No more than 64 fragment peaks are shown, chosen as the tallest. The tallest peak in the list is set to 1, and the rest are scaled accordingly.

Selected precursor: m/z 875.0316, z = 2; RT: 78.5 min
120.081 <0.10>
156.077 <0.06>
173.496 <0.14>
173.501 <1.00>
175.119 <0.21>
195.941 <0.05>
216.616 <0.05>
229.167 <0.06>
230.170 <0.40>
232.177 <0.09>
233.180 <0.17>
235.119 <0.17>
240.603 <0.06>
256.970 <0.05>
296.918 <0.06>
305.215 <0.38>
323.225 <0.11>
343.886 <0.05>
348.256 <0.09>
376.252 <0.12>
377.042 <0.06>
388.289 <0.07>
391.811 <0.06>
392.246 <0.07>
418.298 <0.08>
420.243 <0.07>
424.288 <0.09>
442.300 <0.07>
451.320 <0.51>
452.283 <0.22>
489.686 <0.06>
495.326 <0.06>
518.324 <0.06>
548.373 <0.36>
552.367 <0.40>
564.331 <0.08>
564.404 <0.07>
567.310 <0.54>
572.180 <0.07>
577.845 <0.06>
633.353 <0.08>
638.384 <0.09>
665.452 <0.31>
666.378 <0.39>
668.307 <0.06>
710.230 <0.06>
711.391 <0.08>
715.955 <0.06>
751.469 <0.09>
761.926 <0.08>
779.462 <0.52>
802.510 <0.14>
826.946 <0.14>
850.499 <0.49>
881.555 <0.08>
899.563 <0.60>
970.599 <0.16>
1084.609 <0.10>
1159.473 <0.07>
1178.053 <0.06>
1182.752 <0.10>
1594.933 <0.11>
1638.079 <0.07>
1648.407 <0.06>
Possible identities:
1. (tmtpro)-FDVLAPHLTK(tmtpro) [very strong]
Calculated mass: 1748.0482 Da
Precursor error: +0.3 ppm
Share of listed intensity explained: 52%
From protein: Unconventional myosin-XVIIIa (Myo18a, D3ZFD0)
Observed mass: 1748.049 Da
Residues the ladder does not order: none
Interpreted peaks: 120.081 immonium F, 235.119 internal PH, 305.215 intact tag, 424.288 a(1), 451.320 y(1), 452.283 b(1), 552.367 y(2), 567.310 b(2), 638.384 a(3), 665.452 y(3), 666.378 b(3), 751.469 a(4), 779.462 b(4), 802.510 y(4), 850.499 b(5), 881.555 y(5)-H2O, 899.563 y(5), 970.599 y(6), 1084.609 b(7), 1182.752 y(8)

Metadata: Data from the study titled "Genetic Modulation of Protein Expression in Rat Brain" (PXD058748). This sample is of Rattus norvegicus origin. Proteins were subjected to digestion with trypsin. Spectra from Orbitrap Fusion, fragmentation method HCD.